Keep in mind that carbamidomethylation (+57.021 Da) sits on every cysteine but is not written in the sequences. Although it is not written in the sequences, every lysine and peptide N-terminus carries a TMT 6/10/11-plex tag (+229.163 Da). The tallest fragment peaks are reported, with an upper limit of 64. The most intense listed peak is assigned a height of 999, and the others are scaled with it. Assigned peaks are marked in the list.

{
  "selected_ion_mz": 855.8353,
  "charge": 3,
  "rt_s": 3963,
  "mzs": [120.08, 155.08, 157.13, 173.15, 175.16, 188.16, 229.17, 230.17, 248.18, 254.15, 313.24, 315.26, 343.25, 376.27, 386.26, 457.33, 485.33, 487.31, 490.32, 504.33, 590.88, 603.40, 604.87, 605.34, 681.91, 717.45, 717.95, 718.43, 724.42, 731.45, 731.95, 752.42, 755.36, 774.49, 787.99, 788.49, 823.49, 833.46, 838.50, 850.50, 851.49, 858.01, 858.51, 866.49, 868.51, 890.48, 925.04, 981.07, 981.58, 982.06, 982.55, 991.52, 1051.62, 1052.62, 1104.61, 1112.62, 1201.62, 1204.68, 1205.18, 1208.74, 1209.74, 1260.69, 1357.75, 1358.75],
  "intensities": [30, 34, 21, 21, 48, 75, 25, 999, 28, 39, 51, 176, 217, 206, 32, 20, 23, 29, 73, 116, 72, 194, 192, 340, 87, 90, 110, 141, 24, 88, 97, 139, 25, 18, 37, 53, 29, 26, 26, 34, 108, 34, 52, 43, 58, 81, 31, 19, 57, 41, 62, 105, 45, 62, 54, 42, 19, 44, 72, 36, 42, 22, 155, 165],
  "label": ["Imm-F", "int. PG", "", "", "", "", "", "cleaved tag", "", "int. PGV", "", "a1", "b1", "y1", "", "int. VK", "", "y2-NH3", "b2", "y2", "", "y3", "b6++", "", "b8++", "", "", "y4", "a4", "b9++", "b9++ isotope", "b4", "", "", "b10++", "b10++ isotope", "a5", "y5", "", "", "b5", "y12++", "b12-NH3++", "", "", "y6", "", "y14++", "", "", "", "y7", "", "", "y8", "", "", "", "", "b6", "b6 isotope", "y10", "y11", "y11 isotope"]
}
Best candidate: IFDFVKPGVITGDDVQK
Confidence in the match: 0.99
Modifications: only the fixed ones; Elemental formula: C111[13C]12H196N23[15N]3O32; Theoretical neutral mass: 2564.4823 Da; Precursor mass error: +0.7 ppm; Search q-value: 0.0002; Neutral mass: 2564.484 Da; Order taken from the database: none

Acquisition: Proteolytic enzyme: trypsin.